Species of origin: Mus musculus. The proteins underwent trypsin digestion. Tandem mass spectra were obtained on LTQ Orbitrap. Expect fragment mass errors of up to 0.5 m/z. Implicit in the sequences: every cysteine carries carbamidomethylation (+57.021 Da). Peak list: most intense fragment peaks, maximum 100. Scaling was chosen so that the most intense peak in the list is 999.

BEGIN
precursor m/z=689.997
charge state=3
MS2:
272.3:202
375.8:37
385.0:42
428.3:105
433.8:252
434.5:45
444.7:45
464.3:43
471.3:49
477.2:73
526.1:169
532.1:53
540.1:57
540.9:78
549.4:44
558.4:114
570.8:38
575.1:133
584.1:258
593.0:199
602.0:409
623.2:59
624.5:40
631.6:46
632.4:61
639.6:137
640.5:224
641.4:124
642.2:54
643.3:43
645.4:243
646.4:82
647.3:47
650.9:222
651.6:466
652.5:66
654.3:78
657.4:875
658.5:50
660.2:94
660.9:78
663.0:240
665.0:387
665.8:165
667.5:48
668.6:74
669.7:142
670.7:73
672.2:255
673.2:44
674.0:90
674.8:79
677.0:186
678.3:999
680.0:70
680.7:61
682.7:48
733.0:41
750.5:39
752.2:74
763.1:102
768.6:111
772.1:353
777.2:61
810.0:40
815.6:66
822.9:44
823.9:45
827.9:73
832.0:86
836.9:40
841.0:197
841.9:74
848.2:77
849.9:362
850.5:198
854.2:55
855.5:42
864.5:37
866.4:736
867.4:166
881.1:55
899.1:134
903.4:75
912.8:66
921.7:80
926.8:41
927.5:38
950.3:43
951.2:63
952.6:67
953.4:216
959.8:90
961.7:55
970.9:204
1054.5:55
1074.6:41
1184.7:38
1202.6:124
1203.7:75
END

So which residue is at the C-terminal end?
Arginine (R).

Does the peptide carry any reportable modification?
Yes, it has phosphorylation on S16.

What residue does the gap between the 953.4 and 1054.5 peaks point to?
Gap 101.1: threonine (T), residue mass 101.0.

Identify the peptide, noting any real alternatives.
#1 KPEKPLFSSTSPQDSS[Phospho]PR, 98%

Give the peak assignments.
272.3	y2
433.8	y7++
526.1	y4
558.4	b10++
593.0	b11-H2O++
602.0	b11++
623.2	y5-H2O
639.6	y12-H3PO4++
657.4	parent-H3PO4+++
763.1	b14-H2O++
772.1	b14++
815.6	b15++
849.9	b16-H3PO4++
855.5	y8-H3PO4
866.4	y7
867.4	y7 isotope
899.1	b16++
921.7	y17-H3PO4++ or y16++
927.5	b8
953.4	y8
970.9	y17++
1054.5	y9
1184.7	b11-H2O
1202.6	b11
1203.7	b11 isotope